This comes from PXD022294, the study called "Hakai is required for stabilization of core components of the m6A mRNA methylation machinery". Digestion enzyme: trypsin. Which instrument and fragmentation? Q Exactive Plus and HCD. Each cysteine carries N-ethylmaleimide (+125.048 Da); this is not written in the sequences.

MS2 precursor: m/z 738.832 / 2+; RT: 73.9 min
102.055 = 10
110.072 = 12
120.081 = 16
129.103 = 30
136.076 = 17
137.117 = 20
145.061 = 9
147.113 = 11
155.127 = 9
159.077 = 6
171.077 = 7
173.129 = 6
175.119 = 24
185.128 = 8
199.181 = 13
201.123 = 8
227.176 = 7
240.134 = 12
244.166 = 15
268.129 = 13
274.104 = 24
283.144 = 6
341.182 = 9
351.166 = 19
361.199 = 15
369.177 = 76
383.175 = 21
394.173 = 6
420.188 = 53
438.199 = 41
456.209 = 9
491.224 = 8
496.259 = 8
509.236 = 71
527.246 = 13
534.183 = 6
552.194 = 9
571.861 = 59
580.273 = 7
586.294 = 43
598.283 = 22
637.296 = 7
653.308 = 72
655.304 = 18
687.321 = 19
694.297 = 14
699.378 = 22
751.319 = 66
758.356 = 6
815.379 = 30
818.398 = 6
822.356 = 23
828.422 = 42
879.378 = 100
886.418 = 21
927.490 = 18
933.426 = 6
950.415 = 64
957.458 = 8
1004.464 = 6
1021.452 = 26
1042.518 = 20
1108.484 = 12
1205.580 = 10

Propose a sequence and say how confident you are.
[-17.0265]-QGVTSAAGAGGM[+15.9949]EWR, 0.99

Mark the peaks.
m/z 175.119: y1
m/z 361.199: y2
m/z 694.297: y5
m/z 751.319: y6
m/z 822.356: y7
m/z 879.378: y8
m/z 950.415: y9
m/z 1021.452: y10
m/z 1108.484: y11
m/z 268.129: b3
m/z 369.177: b4
m/z 456.209: b5
m/z 527.246: b6
m/z 598.283: b7
m/z 655.304: b8
m/z 687.321: y6-CH4SO
m/z 758.356: y7-CH4SO
m/z 815.379: y8-CH4SO
m/z 886.418: y9-CH4SO
m/z 957.458: y10-CH4SO
m/z 351.166: b4-H2O
m/z 438.199: b5-H2O
m/z 509.236: b6-H2O
m/z 580.273: b7-H2O
m/z 637.296: b8-H2O
m/z 240.134: a3
m/z 341.182: a4
m/z 159.077: internal-SA
m/z 173.129: internal-VT-CO
m/z 201.123: internal-VT
m/z 102.055: immonium E